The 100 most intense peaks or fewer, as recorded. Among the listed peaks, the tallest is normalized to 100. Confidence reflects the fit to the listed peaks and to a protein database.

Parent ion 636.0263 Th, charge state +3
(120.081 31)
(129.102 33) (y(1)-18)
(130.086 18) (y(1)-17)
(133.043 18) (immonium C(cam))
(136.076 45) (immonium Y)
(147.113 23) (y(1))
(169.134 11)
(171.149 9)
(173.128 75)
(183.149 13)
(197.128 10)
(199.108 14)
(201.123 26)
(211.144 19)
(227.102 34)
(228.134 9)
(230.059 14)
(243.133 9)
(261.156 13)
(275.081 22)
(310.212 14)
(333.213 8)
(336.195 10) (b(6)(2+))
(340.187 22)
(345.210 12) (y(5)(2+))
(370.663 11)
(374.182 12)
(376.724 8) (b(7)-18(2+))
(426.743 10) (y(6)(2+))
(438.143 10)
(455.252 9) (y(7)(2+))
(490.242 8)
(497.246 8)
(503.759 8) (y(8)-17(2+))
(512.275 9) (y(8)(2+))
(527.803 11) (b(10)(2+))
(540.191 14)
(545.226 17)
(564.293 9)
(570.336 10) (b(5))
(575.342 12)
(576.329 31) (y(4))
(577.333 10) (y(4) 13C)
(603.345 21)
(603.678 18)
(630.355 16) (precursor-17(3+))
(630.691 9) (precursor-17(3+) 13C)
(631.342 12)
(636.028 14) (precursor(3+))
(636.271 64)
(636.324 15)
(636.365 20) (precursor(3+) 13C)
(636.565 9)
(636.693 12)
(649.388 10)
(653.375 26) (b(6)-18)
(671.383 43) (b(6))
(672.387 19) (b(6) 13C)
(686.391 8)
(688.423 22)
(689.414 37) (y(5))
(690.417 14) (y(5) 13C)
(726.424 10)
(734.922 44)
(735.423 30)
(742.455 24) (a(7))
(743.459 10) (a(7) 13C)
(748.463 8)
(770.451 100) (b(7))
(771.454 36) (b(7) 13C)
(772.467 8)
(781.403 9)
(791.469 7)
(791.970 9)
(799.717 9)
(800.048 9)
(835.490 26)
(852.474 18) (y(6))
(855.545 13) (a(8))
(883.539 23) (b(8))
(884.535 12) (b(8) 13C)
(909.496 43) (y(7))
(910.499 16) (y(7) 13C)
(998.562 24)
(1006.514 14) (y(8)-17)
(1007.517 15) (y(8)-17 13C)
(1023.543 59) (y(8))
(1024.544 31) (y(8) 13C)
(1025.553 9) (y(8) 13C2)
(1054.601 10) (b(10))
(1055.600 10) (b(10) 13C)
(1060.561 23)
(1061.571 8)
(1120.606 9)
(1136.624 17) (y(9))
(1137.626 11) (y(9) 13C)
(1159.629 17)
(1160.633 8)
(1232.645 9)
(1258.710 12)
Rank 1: [Carbamidomethyl]-SRLVGTVLNGYLC[Carbamidomethyl]LRK 50%; or something else 50%
Precursor neutral mass: 1905.057 Da

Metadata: Proteins were proteolysed with trypsin. Spectra were acquired by HCD fragmentation; the instrument was Orbitrap Exploris 480.